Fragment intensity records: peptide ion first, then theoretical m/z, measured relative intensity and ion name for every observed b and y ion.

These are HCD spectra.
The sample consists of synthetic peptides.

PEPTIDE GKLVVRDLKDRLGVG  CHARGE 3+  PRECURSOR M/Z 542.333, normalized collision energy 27
186.124 ... 20 b2,
299.208 ... 5 b3,
372.722 ... 2 y7^2,
384.740 ... 1 b7^2,
398.276 ... 2 b4,
429.264 ... 21 y8^2,
501.314 ... 3 y5,
505.329 ... 3 b9^2,
562.843 ... 1 b10^2,
564.828 ... 2 y10^2,
614.362 ... 14 y11^2,
616.341 ... 6 y6,
663.896 ... 42 y12^2,
720.438 ... 100 y13^2,
725.946 ... 2 b13^2,
744.436 ... 3 y7,
768.473 ... 13 b7,
857.520 ... 1 y8

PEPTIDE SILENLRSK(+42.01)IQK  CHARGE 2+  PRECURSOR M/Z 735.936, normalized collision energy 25
147.113 ... 50 y1,
201.123 ... 25 b2,
275.171 ... 41 y2,
314.207 ... 15 b3,
388.255 ... 23 y3,
443.250 ... 3 b4,
514.814 ... 30 y8^2,
542.311 ... 14 b9^2,
579.336 ... 13 y9^2,
598.854 ... 7 b10^2,
635.878 ... 86 y10^2,
645.393 ... 17 y5,
662.883 ... 20 b11^2,
670.377 ... 4 b6,
692.420 ... 6 y11^2,
801.494 ... 16 y6,
826.478 ... 17 b7,
914.578 ... 6 y7,
1028.621 ... 16 y8,
1083.616 ... 41 b9,
1157.664 ... 17 y9,
1196.700 ... 100 b10,
1270.748 ... 19 y10,
1324.758 ... 57 b11

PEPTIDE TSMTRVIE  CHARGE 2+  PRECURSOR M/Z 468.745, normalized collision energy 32
148.060 ... 20 y1,
189.087 ... 27 b2,
261.145 ... 7 y2,
289.142 ... 6 b5^2,
338.676 ... 2 b6^2,
516.314 ... 7 y4,
577.276 ... 19 b5,
617.362 ... 53 y5,
676.345 ... 21 b6,
748.402 ... 100 y6,
789.429 ... 7 b7,
835.434 ... 47 y7

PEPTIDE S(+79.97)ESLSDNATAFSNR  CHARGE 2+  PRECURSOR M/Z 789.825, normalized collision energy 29
175.119 ... 7 y1,
289.162 ... 9 y2,
297.048 ... 15 b2,
376.194 ... 39 y3,
384.080 ... 23 b3,
497.164 ... 2 b4,
523.262 ... 37 y4,
594.299 ... 36 y5,
598.289 ... 2 y11^2,
641.805 ... 2 y12^2,
695.347 ... 51 y6,
766.384 ... 27 y7,
880.427 ... 28 y8,
884.303 ... 2 b8,
995.454 ... 35 y9,
1082.486 ... 100 y10,
1195.570 ... 21 y11,
1282.602 ... 7 y12

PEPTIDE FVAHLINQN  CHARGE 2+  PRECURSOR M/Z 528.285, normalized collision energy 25
133.061 ... 78 y1,
247.144 ... 28 b2,
261.119 ... 22 y2,
318.181 ... 2 b3,
375.162 ... 37 y3,
398.229 ... 18 b7^2,
455.240 ... 12 b4,
462.259 ... 26 b8^2,
488.246 ... 6 y4,
568.324 ... 47 b5,
681.408 ... 100 b6,
738.389 ... 3 y6,
795.451 ... 67 b7,
809.426 ... 32 y7,
923.510 ... 81 b8

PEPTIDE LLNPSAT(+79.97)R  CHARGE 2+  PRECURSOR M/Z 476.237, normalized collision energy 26
175.119 ... 10 y1,
227.175 ... 77 b2,
306.131 ... 17 y5^2,
341.218 ... 31 b3,
356.133 ... 1 y2,
363.153 ... 20 y6^2,
419.695 ... 2 y7^2,
427.170 ... 2 y3,
514.202 ... 20 y4,
611.255 ... 100 y5,
725.298 ... 76 y6,
838.382 ... 12 y7

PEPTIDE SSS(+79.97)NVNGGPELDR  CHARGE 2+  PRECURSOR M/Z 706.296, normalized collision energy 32
175.071 ... 6 b2,
175.119 ... 20 y1,
290.146 ... 11 y2,
403.230 ... 9 y3,
429.209 ... 2 y8^2,
456.113 ... 2 b4,
555.181 ... 4 b5,
629.325 ... 25 y5,
686.347 ... 23 y6,
743.368 ... 55 y7,
857.411 ... 100 y8,
956.480 ... 16 y9,
1070.522 ... 10 y10

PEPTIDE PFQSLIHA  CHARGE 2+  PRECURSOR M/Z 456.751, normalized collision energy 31
227.114 ... 100 y2,
245.128 ... 25 b2,
340.198 ... 16 y3,
373.187 ... 18 b3,
453.282 ... 5 y4,
460.219 ... 7 b4,
540.314 ... 18 y5,
573.303 ... 7 b5,
668.373 ... 15 y6,
815.441 ... 30 y7

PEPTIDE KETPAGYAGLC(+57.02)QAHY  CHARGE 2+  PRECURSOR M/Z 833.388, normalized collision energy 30
182.081 ... 3 y1,
258.145 ... 19 b2,
319.140 ... 100 y2,
359.193 ... 72 b3,
390.177 ... 20 y3,
518.236 ... 8 y4,
527.282 ... 8 b5,
584.304 ... 4 b6,
654.296 ... 37 y12^2,
674.322 ... 7 b13^2,
678.266 ... 23 y5,
704.819 ... 28 y13^2,
742.851 ... 38 b14^2,
747.367 ... 15 b7,
791.350 ... 8 y6,
818.404 ... 11 b8,
848.372 ... 39 y7,
875.426 ... 5 b9,
919.409 ... 47 y8,
988.510 ... 10 b10,
1082.472 ... 15 y9,
1139.494 ... 34 y10,
1148.541 ... 7 b11,
1210.531 ... 16 y11,
1276.599 ... 5 b12,
1307.584 ... 71 y12,
1347.636 ... 21 b13,
1408.631 ... 10 y13,
1537.674 ... 3 y14

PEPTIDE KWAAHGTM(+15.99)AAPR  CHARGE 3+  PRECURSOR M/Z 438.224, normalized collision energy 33
158.094 ... 6 b2^2,
175.119 ... 39 y1,
272.172 ... 44 y2,
281.144 ... 16 y5^2,
297.661 ... 19 b5^2,
315.182 ... 7 b2,
326.172 ... 24 b6^2,
343.209 ... 56 y3,
376.696 ... 6 b7^2,
414.246 ... 89 y4,
428.708 ... 100 y8^2,
450.213 ... 10 b8^2,
457.256 ... 27 b4,
464.227 ... 43 y9^2,
499.745 ... 64 y10^2,
521.250 ... 7 b10^2,
561.281 ... 77 y5,
592.785 ... 66 y11^2,
594.315 ... 11 b5,
662.329 ... 17 y6,
719.350 ... 81 y7,
752.384 ... 6 b7,
856.409 ... 16 y8,
927.447 ... 7 y9

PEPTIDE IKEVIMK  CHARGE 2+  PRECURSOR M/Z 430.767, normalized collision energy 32
147.113 ... 54 y1,
242.186 ... 12 b2,
278.153 ... 54 y2,
371.229 ... 11 b3,
374.225 ... 33 y6^2,
391.237 ... 28 y3,
470.297 ... 24 b4,
490.306 ... 23 y4,
583.381 ... 3 b5,
619.348 ... 100 y5,
714.422 ... 1 b6,
747.443 ... 76 y6